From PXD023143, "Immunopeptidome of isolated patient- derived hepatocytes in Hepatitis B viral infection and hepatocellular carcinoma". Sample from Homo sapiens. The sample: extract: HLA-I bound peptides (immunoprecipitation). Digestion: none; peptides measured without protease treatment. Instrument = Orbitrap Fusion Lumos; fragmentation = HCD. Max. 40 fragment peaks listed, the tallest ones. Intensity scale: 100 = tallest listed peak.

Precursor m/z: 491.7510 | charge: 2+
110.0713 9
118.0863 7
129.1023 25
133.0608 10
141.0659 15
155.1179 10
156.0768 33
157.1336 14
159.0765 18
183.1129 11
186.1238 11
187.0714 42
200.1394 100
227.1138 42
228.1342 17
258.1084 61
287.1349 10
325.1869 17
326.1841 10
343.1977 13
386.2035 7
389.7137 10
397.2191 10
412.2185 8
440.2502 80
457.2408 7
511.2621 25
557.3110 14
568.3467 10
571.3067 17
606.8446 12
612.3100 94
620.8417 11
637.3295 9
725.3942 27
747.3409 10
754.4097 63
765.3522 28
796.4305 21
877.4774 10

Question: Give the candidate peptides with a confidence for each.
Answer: ADALTNAVAH
Estimated confidence: 0.99

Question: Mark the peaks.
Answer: 110.0713 is imm H, 156.0768 is y1, 159.0765 is a2, 187.0714 is b2, 227.1138 is y2, 258.1084 is b3, 287.1349 is int TNA, 326.1841 is y3, 386.2035 is int TNAV, 389.7137 is y8-H2O++, 397.2191 is y4, 511.2621 is y5, 612.3100 is y6, 725.3942 is y7, 796.4305 is y8
Likely also present: NIGEKPPQV, 2+, precursor 491.27. Ions: 118.0863 is y1, 228.1342 is b2, 343.1977 is y3, 440.2502 is y4, 568.3467 is y5, 754.4097 is y7